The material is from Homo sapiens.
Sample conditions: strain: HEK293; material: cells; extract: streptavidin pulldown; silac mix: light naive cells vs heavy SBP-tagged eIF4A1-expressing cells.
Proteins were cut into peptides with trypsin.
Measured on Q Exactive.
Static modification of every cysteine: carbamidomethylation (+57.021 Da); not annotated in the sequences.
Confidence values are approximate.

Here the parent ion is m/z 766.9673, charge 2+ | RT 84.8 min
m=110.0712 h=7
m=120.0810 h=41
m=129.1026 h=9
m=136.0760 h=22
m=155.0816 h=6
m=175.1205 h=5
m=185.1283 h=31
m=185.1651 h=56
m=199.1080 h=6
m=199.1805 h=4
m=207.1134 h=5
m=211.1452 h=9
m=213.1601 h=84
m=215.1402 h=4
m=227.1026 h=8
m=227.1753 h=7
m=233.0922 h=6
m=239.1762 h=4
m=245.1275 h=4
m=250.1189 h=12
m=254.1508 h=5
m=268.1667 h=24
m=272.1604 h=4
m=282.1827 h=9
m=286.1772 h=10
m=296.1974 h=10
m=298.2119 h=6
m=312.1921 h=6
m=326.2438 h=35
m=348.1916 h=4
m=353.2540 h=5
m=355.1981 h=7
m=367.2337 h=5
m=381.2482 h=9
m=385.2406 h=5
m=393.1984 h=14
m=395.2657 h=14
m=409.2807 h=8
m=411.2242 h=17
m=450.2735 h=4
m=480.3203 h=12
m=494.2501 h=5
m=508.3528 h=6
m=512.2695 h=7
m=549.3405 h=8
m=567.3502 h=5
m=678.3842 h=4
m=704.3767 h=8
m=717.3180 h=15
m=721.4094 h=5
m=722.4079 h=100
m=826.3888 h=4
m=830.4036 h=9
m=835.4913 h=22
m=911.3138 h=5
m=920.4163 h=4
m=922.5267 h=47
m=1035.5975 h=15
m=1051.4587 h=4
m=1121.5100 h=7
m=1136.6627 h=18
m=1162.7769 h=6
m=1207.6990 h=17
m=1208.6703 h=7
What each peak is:
185.1283,y1 +R(+10.01)
411.2242,y3 +PE
512.2695,y4 +T
722.4079,y6 +PI
835.4913,y7 +I
922.5267,y8 +S
1035.5975,y9 +L
1136.6627,y10 +T
1207.6990,y11 +A
213.1601,b2 +VL
326.2438,b3 +L
480.3203,b5-H2O
185.1651,a2
199.1080,internal TP
199.1805,internal LL-CO
211.1452,internal IP
215.1402,internal TL
227.1026,internal PE
227.1753,internal LL
268.1667,internal LAT-H2O
286.1772,internal LAT
298.2119,internal LLA
312.1921,internal PIT
Suggested sequence: VLLATLSIPITPER(+10.01)
Match probability: 99%
PTMs: a heavy SILAC label on R14
Elemental formula: C64[13C]6H123N13[15N]4O20
Calculated monoisotopic mass: 1531.9213 Da
Precursor mass error: -0.8 ppm
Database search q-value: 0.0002
Protein: Eukaryotic translation initiation factor 3 subunit A (EIF3A, Q14152)
Residues the ladder does not order: V1-L2, P9-I10, P12-E13